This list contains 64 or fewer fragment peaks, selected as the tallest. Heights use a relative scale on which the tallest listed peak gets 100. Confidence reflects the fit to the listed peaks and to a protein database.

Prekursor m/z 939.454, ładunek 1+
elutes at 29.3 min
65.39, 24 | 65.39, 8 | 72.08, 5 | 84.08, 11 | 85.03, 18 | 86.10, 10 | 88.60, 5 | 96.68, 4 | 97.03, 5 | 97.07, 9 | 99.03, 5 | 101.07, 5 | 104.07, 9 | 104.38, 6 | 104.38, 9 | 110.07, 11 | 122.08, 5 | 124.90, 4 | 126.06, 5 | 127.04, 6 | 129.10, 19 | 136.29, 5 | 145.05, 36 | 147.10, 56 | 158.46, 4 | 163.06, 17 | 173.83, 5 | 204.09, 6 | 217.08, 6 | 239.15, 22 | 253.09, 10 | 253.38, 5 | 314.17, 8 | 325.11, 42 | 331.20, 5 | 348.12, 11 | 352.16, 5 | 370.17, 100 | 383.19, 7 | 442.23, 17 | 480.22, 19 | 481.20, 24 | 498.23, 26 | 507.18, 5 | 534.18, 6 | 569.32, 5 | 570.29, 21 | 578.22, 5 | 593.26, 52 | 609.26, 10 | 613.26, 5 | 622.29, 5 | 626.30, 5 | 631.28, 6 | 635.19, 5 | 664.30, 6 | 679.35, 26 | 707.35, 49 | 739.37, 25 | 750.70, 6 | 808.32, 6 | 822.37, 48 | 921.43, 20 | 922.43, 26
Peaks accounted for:
m/z 72.08: imm V
m/z 86.10: imm L/I
m/z 101.07: imm Q
m/z 110.07: imm H
m/z 253.09: int HD
m/z 314.17: b3
m/z 352.16: y3-H2O
m/z 370.17: y3
m/z 442.23: b4
m/z 480.22: y4-H2O
m/z 481.20: y4-NH3
m/z 498.23: y4
m/z 570.29: b5
m/z 609.26: y5-NH3
m/z 679.35: a6
m/z 707.35: b6
m/z 739.37: y6
m/z 822.37: b7
m/z 922.43: prec-NH3
Peptide matches:
1) AELQQHDV [secure, 99%]
Modifications: none
Molecular formula: C39H62N12O15
Theoretical neutral mass: 938.4458 Da
Explained intensity: 46%
Bond coverage: 6 of 7
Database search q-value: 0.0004
Protein match: Fatty acid synthase (FASN, P49327)
Residues: 1285-1292
Order taken from the database: A1-E2

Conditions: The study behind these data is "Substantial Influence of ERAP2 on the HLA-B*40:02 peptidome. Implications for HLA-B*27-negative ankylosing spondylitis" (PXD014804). The analysed material came from Homo sapiens. Experimental condition: strain: HMy2.C1R transfected with HLA-B*40:02; material: B lymphoblastoid cells; extract: HLA class I-bound peptides (W6/32 immunoaffinity, acid elution). Protease treatment was omitted before the peptides were measured. Fragmentation: HCD; instrument: Q Exactive.